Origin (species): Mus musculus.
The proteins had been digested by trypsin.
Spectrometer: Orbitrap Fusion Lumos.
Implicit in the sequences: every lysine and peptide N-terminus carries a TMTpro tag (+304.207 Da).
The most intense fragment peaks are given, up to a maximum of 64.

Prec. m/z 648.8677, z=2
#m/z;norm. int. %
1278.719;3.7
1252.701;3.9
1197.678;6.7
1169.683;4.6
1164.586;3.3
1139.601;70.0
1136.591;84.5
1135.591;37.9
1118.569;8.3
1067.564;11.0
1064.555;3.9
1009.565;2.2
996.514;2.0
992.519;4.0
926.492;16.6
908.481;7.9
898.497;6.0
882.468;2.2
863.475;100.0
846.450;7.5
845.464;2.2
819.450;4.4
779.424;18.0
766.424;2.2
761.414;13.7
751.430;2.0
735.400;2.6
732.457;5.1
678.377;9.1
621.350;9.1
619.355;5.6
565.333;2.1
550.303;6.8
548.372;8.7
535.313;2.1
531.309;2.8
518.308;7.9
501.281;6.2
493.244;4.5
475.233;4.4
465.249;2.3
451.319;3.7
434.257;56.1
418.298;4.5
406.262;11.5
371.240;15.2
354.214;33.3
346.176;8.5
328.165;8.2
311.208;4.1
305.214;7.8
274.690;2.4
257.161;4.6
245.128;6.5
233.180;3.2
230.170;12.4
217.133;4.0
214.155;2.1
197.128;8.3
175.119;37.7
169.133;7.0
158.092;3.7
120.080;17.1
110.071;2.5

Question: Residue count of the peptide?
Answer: Length: 8 residues.

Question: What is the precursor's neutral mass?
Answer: 1295.721 Da. Working: subtract the proton mass 1.00728 from the m/z, then multiply by 2.

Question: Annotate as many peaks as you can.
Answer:
y1 +R 175.12
y3 +PV 371.24
y4 +F 518.31
y5 +T 619.36
y6 +F 766.42
y7 +P 863.48
b1 +E 434.26
b2 +P 531.31
b3 +F 678.38
b4 +T 779.42
b5 +F 926.49
y1-NH3 158.09
y2-NH3 257.16
y3-NH3 354.21
y4-NH3 501.28
y7-H2O 845.46
y7-NH3 846.45
b4-H2O 761.41
b5-H2O 908.48
a1 406.26
a4 751.43
a5 898.50
PV-CO internal 169.13
PV internal 197.13
PF-CO internal 217.13
PF internal 245.13
PFT-H2O internal 328.17
PFT internal 346.18
PFTF internal 493.24
immonium F 120.08
whole tag 305.21

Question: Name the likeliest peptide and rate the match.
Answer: EPFTFPVR
Assignment confidence: very strong, 99%

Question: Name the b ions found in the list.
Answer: b1, b2, b3, b4 and b5.

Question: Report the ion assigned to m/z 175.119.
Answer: mz=175.119; ion=y1; description=the last residue (R), charge 1+

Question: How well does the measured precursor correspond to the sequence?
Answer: With a calculated m/z of 648.8672, the error comes to +0.8 ppm.